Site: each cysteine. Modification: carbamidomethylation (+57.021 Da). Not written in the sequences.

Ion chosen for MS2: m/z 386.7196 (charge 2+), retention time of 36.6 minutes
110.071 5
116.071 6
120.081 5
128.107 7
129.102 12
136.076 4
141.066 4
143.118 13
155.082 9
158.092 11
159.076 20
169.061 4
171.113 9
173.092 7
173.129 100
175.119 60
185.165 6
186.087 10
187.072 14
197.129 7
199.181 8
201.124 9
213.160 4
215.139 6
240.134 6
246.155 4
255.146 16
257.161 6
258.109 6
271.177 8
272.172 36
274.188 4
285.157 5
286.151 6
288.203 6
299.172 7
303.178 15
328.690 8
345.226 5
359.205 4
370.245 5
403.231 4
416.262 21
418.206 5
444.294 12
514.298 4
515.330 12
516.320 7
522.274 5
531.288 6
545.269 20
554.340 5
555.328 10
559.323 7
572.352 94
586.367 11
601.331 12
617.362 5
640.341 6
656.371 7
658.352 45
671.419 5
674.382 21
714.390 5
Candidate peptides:
1) DAAVAGIR [high]
Elemental formula: C32H57N11O11; Calculated mass: 771.4239 Da; Error: +1.0 ppm; Matched intensity: 23%; Bond coverage: 6 of 7; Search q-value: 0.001
Ions assigned:
- 175.12: y1+
- 288.20: y2+
- 345.23: y3+
- 416.26: y4+
- 515.33: y5+
- 586.37: y6+
- 187.07: b2+
- 258.11: b3+
- 158.09: y1-NH3+
- 271.18: y2-NH3+
- 169.06: b2-H2O+
- 159.08: a2+
- 299.17: int AVAG

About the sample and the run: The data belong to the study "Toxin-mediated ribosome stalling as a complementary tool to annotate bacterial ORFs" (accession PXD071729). Taxonomy: Mycobacterium tuberculosis H37Rv. Cleaved with trypsin. MS instrument: Orbitrap Eclipse.